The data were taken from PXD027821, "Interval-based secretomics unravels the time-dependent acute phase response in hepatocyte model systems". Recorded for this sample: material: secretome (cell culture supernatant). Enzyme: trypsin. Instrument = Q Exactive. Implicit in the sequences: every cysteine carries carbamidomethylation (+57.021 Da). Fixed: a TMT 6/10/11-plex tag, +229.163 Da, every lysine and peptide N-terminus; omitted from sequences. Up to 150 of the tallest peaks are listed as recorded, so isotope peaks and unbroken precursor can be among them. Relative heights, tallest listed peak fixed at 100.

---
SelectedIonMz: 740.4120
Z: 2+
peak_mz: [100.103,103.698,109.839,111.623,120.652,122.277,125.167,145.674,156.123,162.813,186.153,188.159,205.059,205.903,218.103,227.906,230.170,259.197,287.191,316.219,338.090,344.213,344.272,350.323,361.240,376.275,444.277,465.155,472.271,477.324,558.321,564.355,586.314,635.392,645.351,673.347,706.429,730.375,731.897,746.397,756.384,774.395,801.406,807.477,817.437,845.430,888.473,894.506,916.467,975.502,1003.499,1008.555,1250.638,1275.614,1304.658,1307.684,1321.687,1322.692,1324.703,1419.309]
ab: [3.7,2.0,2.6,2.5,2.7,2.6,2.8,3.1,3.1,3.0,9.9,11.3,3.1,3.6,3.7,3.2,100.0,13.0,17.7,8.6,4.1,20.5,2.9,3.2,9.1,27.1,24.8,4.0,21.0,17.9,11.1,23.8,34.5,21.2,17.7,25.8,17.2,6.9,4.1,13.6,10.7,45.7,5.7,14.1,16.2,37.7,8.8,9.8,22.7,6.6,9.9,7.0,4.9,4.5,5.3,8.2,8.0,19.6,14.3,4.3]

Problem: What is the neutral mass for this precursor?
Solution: Applying (m/z − 1.00728) × 2 yields 1478.809 Da.

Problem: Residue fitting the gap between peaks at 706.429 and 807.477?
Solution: They sit 101.048 apart, and that matches threonine (T) (residue mass 101.048).

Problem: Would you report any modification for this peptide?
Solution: No modification to report.

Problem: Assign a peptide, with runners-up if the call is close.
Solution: GGQNSTAASTK 99%

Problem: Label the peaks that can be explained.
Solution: y1 +K (376.28), y2 +T (477.32), y3 +S (564.36), y4 +A (635.39), y5 +A (706.43), y6 +T (807.48), y7 +S (894.51), y8 +N (1008.56), b1 +G (287.19), b2 +G (344.21), b3 +Q (472.27), b4 +N (586.31), b5 +S (673.35), b6 +T (774.40), b7 +A (845.43), b8 +A (916.47), b9 +S (1003.50), b6-H2O (756.38), a1 (259.20), a2 (316.22), a3 (444.28), a4 (558.32), a5 (645.35), a6 (746.40), a7 (817.44), a8 (888.47), a9 (975.50), prec-NH3²⁺ (731.90), tag ion (230.17)

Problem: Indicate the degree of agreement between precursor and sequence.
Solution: Calculated m/z: 740.4120; error: 0.0 ppm.

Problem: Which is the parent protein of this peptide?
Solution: Synergin gamma (SYNRG, Q9UMZ2), residues 734 to 744.

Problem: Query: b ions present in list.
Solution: b1, b2, b3, b4, b5, b6, b7, b8 and b9.